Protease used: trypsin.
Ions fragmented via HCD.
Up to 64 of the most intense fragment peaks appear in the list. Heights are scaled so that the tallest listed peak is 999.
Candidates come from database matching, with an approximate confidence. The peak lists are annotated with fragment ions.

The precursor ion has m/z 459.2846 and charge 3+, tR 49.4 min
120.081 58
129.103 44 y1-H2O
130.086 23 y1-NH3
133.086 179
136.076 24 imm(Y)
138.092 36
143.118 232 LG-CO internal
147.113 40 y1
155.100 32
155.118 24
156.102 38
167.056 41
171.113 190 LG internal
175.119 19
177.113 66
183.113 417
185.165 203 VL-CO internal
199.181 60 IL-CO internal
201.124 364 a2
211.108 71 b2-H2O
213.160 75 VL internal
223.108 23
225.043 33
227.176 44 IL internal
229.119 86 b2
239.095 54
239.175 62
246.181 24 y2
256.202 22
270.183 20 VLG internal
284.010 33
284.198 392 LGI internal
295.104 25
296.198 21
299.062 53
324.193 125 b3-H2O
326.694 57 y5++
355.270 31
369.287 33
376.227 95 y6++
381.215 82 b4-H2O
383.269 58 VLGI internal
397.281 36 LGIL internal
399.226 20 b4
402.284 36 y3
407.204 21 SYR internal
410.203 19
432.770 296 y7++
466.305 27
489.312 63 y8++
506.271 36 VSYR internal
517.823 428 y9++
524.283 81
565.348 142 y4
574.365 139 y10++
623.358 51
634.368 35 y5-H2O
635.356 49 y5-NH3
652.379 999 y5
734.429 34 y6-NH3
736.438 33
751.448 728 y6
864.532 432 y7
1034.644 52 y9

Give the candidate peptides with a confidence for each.
EVLGILVSYRVK (secure)

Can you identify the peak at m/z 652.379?
m/z 652.379 is identified as y5, representing the last 5 residues (SYRVK), charge 1+.